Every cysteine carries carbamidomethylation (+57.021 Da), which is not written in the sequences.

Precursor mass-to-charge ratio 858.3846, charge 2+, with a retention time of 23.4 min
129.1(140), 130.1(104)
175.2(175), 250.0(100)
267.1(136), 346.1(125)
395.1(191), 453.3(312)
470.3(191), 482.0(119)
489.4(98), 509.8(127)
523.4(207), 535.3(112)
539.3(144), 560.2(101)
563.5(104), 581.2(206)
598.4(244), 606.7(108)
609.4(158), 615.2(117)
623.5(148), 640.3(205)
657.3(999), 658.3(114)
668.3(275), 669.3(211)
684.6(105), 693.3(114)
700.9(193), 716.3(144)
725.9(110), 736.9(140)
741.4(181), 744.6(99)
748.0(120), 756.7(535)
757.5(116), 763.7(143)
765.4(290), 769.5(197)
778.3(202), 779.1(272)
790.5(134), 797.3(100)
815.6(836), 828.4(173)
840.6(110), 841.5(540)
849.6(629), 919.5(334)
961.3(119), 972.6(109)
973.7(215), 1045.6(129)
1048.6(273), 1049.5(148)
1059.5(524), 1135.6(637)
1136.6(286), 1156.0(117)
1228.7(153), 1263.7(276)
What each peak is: 175.2 y1 +R; 489.4 y4 +NAE; 560.2 y5 +A; 657.3 y6 +P; 919.5 y8 +YV; 1048.6 y9 +E; 1135.6 y10 +S; 1263.7 y11 +Q; 700.9 y12 2+ +H; 765.4 y13 2+ +E; 453.3 b4; 581.2 b5 +Q; 668.3 b6 +S; 797.3 b7 +E; 1059.5 b9 +YV; 640.3 a6 or y6-NH3; 756.7 y7 or y13-H2O 2+; 849.6 precursor-H2O 2+; 658.3 y6 13C; 1049.5 y9 13C; 1136.6 y10 13C
Top hit: ADEHQSEYVPANAER (99%)
Calculated mass: 1714.7547 Da
Precursor mass error: -0.0 ppm
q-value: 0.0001
Measured neutral mass: 1714.755 Da
Residues whose order the peaks leave open: A1-D2, Y8-V9, N12-E14

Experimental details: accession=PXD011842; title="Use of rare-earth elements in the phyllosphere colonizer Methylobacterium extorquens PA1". The sample comes from Methylorubrum extorquens PA1. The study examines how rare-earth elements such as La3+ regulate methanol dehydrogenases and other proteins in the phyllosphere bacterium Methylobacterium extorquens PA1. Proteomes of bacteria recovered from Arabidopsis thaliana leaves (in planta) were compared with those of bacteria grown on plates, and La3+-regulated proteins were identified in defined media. Conditions of this sample: strain: PA1; material: bacterial cells. Digestion protease: trypsin. Instrument: Orbitrap Fusion; fragmentation: HCD. Fragment masses are of low resolution, good to about 0.5 m/z.